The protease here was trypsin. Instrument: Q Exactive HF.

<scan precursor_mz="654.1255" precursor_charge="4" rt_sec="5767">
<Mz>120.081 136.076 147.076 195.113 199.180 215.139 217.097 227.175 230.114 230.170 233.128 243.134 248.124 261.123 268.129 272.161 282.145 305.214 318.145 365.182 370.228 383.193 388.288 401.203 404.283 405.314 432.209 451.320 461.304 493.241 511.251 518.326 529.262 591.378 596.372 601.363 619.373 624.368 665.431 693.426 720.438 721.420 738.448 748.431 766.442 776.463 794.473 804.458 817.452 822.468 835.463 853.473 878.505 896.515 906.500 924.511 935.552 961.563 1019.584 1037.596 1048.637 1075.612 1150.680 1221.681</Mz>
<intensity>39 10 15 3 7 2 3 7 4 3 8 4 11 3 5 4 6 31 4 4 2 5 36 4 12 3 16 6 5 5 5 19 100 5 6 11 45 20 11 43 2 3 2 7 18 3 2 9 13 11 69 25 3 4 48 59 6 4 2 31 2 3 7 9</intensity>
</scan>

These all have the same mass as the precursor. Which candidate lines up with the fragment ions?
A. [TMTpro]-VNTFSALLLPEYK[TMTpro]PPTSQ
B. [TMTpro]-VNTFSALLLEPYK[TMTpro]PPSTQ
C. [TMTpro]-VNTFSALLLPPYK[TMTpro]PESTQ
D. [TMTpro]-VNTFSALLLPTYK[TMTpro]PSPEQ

B

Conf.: 0.99
Peak labels: 120.081 -> imm F | 136.076 -> imm Y | 147.076 -> y1 | 195.113 -> internal PP | 199.180 -> internal LL-CO | 215.139 -> internal LE-CO | 227.175 -> internal LL | 230.114 -> y2-H2O | 233.128 -> internal PY-CO | 243.134 -> internal LE | 248.124 -> y2 | 261.123 -> internal PY | 272.161 -> internal SAL | 282.145 -> internal PPS | 305.214 -> whole tag | 383.193 -> internal PPST | 404.283 -> b1 | 432.209 -> y4 | 511.251 -> y5-H2O | 518.326 -> b2 | 529.262 -> y5 | 591.378 -> a3 | 596.372 -> internal YK[TMTpro] | 601.363 -> b3-H2O | 619.373 -> b3 | 693.426 -> internal PYK[TMTpro] | 738.448 -> a4 | 748.431 -> b4-H2O | 766.442 -> b4 | 822.468 -> internal EPYK[TMTpro] | 835.463 -> b5-H2O | 853.473 -> b5 | 896.515 -> a6 | 906.500 -> b6-H2O | 924.511 -> b6 | 961.563 -> y6 | 1019.584 -> b7-H2O | 1037.596 -> b7 | 1150.680 -> b8 | 1221.681 -> y8